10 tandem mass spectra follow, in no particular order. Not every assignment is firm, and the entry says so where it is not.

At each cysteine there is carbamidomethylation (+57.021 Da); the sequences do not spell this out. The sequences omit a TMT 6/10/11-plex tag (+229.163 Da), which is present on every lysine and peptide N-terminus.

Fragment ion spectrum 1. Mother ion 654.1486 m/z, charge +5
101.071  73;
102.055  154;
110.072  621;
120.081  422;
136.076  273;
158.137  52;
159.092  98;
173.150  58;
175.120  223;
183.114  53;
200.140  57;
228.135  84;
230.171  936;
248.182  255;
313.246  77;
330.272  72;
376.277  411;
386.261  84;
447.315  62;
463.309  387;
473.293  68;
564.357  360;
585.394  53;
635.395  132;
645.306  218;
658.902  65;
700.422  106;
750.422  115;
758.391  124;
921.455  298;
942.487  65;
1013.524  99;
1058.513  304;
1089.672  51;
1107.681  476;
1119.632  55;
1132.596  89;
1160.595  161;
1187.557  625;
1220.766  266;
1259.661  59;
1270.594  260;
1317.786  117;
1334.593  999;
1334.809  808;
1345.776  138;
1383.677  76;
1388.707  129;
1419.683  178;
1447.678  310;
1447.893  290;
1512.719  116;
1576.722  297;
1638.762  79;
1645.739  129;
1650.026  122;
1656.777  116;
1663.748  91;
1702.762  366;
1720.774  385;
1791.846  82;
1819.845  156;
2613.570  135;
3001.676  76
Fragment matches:
* 1334.593 = b9
* 230.171 = tag ion
* 1334.809 = y8
* 1187.557 = b8
* 110.072 = imm(H)
* 1107.681 = y6
* 376.277 = y1
* 463.309 = y2
* 1720.774 = b13
* 1702.762 = b13-H2O
* 564.357 = y3
* 1447.678 = b10
* 1058.513 = b7
* 921.455 = b6
* 1576.722 = b11
* 1447.893 = y9
* 136.076 = imm(Y)
* 1220.766 = y7
* 1270.594 = b9-CH4SO
* 645.306 = b4
* 1419.683 = a10
* 1819.845 = b14
* 102.055 = imm(E)
* 635.395 = y4
* 1645.739 = b12-H2O
* 758.391 = b5
* 1317.786 = y8-NH3
* 1512.719 = b11-CH4SO
* 1656.777 = b13-CH4SO
* 750.422 = y5
* 700.422 = internal-NLKD
* 1663.748 = b12
* 228.135 = internal-IN
* 1791.846 = a14
* 1383.677 = b10-CH4SO
* 473.293 = internal-KD
* 658.902 = y8-H2O^2
* 200.140 = internal-IN-CO
* 585.394 = internal-NLK
* 1089.672 = y6-H2O
Proposed sequence: EGNDLYHEM(+15.99)IESGVINLKDATSK, high, 99%

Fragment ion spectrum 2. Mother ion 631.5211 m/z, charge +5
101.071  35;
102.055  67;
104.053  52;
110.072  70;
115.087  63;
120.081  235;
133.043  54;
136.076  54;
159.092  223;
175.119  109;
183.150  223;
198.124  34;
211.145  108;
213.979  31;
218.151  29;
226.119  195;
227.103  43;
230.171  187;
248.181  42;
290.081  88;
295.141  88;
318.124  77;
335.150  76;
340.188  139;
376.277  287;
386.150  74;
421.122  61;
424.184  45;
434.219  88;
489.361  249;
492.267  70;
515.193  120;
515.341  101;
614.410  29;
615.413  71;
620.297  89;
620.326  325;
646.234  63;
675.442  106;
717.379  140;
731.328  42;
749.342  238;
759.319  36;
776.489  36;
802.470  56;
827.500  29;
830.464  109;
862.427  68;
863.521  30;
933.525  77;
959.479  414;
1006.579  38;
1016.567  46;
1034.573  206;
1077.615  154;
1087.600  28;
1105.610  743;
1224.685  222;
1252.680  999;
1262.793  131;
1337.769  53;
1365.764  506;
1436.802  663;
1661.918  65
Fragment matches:
* 1252.680 = b7
* 1105.610 = b6
* 1436.802 = b9
* 1365.764 = b8
* 959.479 = y7
* 749.342 = y5
* 120.081 = imm(F)
* 159.092 = imm(W)
* 183.150 = internal-IP-CO
* 1224.685 = a7
* 1034.573 = b5
* 226.119 = internal-PQ
* 230.171 = tag ion
* 1077.615 = a6
* 340.188 = internal-PIE
* 515.193 = internal-PQCE
* 175.119 = y1
* 211.145 = internal-IP
* 620.297 = y4
* 290.081 = internal-CE
* 434.219 = y3
* 933.525 = b4
* 318.124 = y2-NH3
* 335.150 = y2
* 386.150 = internal-PQC
* 862.427 = y6
* 102.055 = imm(E)
* 1661.918 = b11
* 646.234 = internal-PQCEM
* 421.122 = internal-CEM
* 133.043 = imm(C(cam))
* 1337.769 = a8
* 104.053 = imm(M)
* 1016.567 = b5-H2O
* 731.328 = y5-H2O
* 1006.579 = a5
* 776.489 = a3
* 759.319 = internal-PQCEMI
* 101.071 = imm(Q)
* 198.124 = internal-PQ-CO
* 1087.600 = b6-H2O
Proposed sequence: KCGETAFIAPQCEMIPIEWVCR, high, 99%

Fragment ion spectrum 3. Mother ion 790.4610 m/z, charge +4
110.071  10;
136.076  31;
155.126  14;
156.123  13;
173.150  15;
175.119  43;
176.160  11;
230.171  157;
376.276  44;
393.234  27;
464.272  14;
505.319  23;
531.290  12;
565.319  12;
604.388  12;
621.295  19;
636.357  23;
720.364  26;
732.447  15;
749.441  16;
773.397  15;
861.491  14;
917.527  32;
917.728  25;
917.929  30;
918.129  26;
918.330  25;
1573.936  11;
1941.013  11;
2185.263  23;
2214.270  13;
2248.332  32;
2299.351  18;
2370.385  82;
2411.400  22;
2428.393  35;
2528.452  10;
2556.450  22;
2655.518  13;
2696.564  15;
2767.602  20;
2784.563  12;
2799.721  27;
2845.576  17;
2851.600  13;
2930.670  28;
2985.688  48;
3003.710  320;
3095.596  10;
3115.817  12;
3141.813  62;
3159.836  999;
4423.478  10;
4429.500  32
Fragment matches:
* 230.171 = tag ion
* 376.276 = y1
* 136.076 = imm(Y)
* 393.234 = b1
* 2185.263 = b14
* 505.319 = y2
* 636.357 = b4
* 749.441 = b5
* 732.447 = y4
* 464.272 = b2
* 861.491 = y5
* 565.319 = b3
* 604.388 = y3
* 1573.936 = y9
Proposed sequence: YATALYSAASKQNKLEQVEK, fairly high, 90%

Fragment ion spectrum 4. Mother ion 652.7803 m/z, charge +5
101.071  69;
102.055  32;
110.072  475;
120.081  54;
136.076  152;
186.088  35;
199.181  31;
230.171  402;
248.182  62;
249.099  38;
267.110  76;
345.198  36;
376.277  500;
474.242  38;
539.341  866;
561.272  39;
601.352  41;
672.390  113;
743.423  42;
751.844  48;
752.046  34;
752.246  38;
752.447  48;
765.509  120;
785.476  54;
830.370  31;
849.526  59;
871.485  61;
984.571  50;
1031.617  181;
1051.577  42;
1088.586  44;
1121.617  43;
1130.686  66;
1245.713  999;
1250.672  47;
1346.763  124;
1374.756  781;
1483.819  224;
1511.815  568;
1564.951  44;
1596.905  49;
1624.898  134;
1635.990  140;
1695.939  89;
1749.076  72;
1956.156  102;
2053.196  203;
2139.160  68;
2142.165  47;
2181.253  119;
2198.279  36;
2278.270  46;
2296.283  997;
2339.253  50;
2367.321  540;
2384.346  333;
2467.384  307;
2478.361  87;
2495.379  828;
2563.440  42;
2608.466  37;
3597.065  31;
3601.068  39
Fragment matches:
* 1245.713 = b7
* 2296.283 = b14
* 539.341 = y2
* 2495.379 = b16
* 1374.756 = b8
* 1511.815 = b9
* 2367.321 = b15
* 376.277 = y1
* 110.072 = imm(H)
* 230.171 = tag ion
* 2467.384 = a16
* 1483.819 = a9
* 2053.196 = b12
* 1031.617 = b5
* 136.076 = imm(Y)
* 1635.990 = y10
* 1624.898 = b10
* 1346.763 = a8
* 765.509 = y4
* 2181.253 = b13
* 672.390 = y13^3
* 1695.939 = b11
* 2478.361 = b16-NH3
* 267.110 = internal-EH
* 1749.076 = y11
* 101.071 = imm(Q)
* 1130.686 = b6
* 1596.905 = a10
* 2278.270 = b14-H2O
* 1564.951 = y9
* 601.352 = internal-KQD
* 561.272 = b3
* 474.242 = b2
* 249.099 = internal-EH-H2O
* 2608.466 = b17
* 345.198 = b1
* 102.055 = imm(E)
Proposed sequence: DESLKVDEHLAKQDAQILYK, high, 99%

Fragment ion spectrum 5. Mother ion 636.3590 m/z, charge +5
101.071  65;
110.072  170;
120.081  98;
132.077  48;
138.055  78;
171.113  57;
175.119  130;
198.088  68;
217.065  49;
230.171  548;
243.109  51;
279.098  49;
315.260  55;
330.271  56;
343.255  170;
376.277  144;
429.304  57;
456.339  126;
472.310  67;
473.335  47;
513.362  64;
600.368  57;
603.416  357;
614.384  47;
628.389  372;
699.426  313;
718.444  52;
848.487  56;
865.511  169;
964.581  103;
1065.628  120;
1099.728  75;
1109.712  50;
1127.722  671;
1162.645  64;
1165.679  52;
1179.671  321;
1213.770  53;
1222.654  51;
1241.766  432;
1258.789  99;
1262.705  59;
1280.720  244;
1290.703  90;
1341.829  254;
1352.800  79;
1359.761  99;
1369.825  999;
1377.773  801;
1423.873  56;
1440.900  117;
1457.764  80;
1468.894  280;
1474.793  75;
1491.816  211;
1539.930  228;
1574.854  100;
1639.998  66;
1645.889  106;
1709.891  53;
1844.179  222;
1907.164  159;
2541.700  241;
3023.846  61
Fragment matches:
* 1369.825 = b9
* 1377.773 = y10
* 1127.722 = b7
* 230.171 = tag ion
* 1241.766 = b8
* 628.389 = b4
* 603.416 = y3
* 1179.671 = y8
* 699.426 = b5
* 1468.894 = b10
* 1341.829 = a9
* 1280.720 = y9
* 1539.930 = b11
* 1491.816 = y11
* 343.255 = b1
* 865.511 = y5
* 175.119 = y1
* 456.339 = b2
* 1065.628 = y7
* 1440.900 = a10
* 1645.889 = y13-CH4SO
* 964.581 = y6
* 1574.854 = y12-CH4SO
* 1359.761 = y10-H2O
* 120.081 = imm(F)
* 1352.800 = b9-NH3
* 1474.793 = y11-NH3
* 1099.728 = a7
* 472.310 = internal-KN
* 101.071 = imm(Q)
* 513.362 = b3
* 1162.645 = y8-NH3
* 1262.705 = y9-H2O
* 600.368 = internal-KNQ
* 171.113 = internal-IG
* 429.304 = internal-AK
* 848.487 = y5-NH3
* 315.260 = a1
* 1213.770 = a8
* 1709.891 = y13
* 718.444 = y4
* 243.109 = internal-NQ
* 1109.712 = b7-H2O
* 614.384 = internal-AAKN
Proposed sequence: LIGDAAKNQVAM(+15.99)NPTNTVFDAKR, high, 99%

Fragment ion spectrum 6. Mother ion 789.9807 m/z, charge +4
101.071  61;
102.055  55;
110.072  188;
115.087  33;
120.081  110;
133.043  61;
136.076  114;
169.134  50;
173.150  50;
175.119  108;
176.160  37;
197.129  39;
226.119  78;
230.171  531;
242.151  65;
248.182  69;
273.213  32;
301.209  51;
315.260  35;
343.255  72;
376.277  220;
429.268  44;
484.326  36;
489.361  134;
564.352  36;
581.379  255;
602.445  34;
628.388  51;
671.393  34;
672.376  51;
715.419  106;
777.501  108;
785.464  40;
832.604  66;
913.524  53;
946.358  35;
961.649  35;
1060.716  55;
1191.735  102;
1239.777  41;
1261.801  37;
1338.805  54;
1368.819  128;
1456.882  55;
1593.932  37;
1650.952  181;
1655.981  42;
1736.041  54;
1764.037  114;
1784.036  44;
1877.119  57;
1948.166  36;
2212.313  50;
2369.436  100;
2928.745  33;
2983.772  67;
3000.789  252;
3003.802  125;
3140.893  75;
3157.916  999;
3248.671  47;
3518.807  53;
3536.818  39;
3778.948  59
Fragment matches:
* 230.171 = tag ion
* 376.277 = y1
* 832.604 = y3
* 101.071 = imm(Q)
* 1456.882 = b9
* 102.055 = imm(E)
* 1060.716 = y5
* 913.524 = b6
* 301.209 = b1
* 1784.036 = b12
* 429.268 = b2
* 1655.981 = b11
* 961.649 = y4
* 671.393 = b4
* 273.213 = a1
Proposed sequence: AQLELEVSKAQQLAEVEVKK, fairly high, 90%

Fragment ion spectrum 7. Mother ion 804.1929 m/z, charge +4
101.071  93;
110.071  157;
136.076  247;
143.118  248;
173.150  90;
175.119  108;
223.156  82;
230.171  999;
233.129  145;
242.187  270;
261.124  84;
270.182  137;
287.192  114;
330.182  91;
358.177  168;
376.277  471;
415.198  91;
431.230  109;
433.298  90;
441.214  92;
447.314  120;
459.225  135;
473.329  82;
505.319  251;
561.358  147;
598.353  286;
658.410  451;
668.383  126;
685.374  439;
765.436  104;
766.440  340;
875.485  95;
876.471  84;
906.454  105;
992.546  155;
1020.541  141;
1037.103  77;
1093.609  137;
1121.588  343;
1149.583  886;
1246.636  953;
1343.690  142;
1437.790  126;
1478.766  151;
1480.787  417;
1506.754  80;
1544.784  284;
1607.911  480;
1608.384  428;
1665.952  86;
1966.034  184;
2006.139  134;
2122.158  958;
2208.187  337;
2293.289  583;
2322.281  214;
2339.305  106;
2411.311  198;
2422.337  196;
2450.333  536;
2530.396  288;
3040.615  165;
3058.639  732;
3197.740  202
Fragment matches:
* 230.171 = tag ion
* 376.277 = y1
* 685.374 = b5
* 2208.187 = b16
* 505.319 = y2
* 136.076 = imm(Y)
* 1093.609 = y7
* 2006.139 = b14
* 668.383 = y3
* 287.192 = b1
* 765.436 = y4
* 875.485 = y5-H2O
* 101.071 = imm(Q)
* 1665.952 = b11-NH3
* 876.471 = y5-NH3
Proposed sequence: GPSVDWGKIQRPPEDSIQPYEK, fairly high, 90%

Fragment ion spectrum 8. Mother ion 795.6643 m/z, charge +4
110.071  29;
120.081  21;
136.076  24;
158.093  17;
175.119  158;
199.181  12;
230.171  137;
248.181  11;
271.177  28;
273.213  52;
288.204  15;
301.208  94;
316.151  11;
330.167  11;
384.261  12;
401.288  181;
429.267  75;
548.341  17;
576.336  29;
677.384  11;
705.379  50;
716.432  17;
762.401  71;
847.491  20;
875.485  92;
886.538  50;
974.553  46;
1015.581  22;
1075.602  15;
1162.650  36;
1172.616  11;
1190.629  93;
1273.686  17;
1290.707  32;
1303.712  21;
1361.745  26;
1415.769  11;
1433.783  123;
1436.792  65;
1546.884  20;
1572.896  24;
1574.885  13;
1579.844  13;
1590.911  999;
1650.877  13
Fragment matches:
* 175.119 = y1
* 230.171 = tag ion
* 301.208 = b1
* 273.213 = a1
* 110.071 = imm(H)
* 136.076 = imm(Y)
* 120.081 = imm(F)
* 158.093 = y1-NH3
* 1579.844 = y13
* 1650.877 = y14
* 1415.769 = y12-NH3
Proposed sequence: AIMTYVSSFYHAFSGAQKAETAANR, low, 60%

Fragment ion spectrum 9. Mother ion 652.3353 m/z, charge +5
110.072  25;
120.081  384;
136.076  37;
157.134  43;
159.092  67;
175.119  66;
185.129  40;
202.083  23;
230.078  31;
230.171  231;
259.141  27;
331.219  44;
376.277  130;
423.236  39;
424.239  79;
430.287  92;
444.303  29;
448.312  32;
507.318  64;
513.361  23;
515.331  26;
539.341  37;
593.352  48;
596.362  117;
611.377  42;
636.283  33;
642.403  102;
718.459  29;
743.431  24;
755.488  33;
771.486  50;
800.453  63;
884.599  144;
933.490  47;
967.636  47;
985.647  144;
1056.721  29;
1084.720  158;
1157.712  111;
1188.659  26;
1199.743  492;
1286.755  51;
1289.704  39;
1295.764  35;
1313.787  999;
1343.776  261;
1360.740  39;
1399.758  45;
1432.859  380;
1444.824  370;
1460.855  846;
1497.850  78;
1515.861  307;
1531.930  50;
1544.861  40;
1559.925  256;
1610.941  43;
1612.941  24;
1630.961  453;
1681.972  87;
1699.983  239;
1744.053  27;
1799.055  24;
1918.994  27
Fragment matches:
* 120.081 = imm(F)
* 230.171 = tag ion
* 376.277 = y1
* 159.092 = imm(W)
* 507.318 = y2
* 771.486 = b5
* 444.303 = b2
* 110.072 = imm(H)
Proposed sequence: LTVIDTPGFGDHINNENCWQPIMK, low, 60%

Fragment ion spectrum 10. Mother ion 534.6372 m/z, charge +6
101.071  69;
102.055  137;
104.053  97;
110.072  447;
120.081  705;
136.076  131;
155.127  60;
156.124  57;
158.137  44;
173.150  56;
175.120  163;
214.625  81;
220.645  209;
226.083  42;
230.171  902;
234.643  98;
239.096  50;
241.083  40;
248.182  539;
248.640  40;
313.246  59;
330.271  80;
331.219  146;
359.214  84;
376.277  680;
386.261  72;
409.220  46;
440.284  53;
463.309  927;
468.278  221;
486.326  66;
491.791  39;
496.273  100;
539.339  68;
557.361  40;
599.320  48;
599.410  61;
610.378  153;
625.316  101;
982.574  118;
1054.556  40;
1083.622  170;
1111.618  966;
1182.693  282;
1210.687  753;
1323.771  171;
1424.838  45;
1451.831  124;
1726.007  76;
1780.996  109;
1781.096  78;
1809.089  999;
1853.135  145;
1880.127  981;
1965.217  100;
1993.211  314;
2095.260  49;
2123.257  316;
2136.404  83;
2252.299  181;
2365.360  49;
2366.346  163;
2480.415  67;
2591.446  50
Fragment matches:
* 1809.089 = b9
* 1880.127 = b10
* 1111.618 = b5
* 463.309 = y2
* 230.171 = tag ion
* 1210.687 = b6
* 120.081 = imm(F)
* 376.277 = y1
* 110.072 = imm(H)
* 1993.211 = b11
* 1182.693 = a6
* 468.278 = a2
* 1323.771 = b7
* 1083.622 = a5
* 610.378 = y3
* 331.219 = a1
* 102.055 = imm(E)
* 1451.831 = b8
* 982.574 = b4
* 625.316 = b3
* 496.273 = b2
* 1965.217 = a11
* 359.214 = b1
* 1781.096 = a9
* 101.071 = imm(Q)
* 486.326 = internal-QK
* 599.410 = internal-LQK
* 2365.360 = b14
* 248.640 = b2^2
* 557.361 = internal-QKA
* 491.791 = b4^2
Proposed sequence: EHEKEVLQKAIEENNNFSK, high, 99%

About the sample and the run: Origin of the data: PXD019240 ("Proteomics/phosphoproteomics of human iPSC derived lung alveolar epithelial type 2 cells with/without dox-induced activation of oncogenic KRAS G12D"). Organism of origin: Homo sapiens. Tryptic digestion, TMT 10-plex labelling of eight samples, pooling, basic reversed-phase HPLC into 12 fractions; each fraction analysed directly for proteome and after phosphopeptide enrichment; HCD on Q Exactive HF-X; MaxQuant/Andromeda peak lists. Peptides were produced with trypsin as the protease. Acquisition was done on Q Exactive HF-X. The peak lists were processed by MaxQuant, which moves fragments of known charge to their 1+ m/z.